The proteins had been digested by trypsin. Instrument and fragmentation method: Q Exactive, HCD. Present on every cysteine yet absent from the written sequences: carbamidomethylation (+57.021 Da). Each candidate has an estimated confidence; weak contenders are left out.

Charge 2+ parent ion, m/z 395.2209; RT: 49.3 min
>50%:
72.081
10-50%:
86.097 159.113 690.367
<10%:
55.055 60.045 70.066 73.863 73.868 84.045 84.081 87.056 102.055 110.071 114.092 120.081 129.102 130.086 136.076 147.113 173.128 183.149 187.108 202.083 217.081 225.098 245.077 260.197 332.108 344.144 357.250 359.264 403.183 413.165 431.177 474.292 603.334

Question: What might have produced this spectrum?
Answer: VSEDVIK
How sure: 0.99

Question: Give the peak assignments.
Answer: 72.08 is Imm-V, 159.11 is a(2), 86.10 is Imm-L/I, 690.37 is y(6), 147.11 is y(1), 260.20 is y(2), 129.10 is y(1)-H2O, 431.18 is b(4), 187.11 is b(2), 84.08 is Imm-K-NH3, 603.33 is y(5), 332.11 is internal SED, 60.05 is Imm-S, 130.09 is y(1)-NH3, 403.18 is a(4), 359.26 is y(3), 344.14 is internal EDV, 474.29 is y(4), 102.06 is Imm-E, 84.05 is Imm-E-H2O, 217.08 is internal SE, 245.08 is internal ED, 413.17 is b(4)-H2O

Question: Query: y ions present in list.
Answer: y1, y2, y3, y4, y5 and y6.

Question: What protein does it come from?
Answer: D-3-phosphoglycerate dehydrogenase (NEMVEDRAFT_v1g170150, A7SFV8), residues 59 to 65.

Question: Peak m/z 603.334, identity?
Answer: For m/z 603.334, the assignment is y(5): the last 5 residues (EDVIK), charge 1+.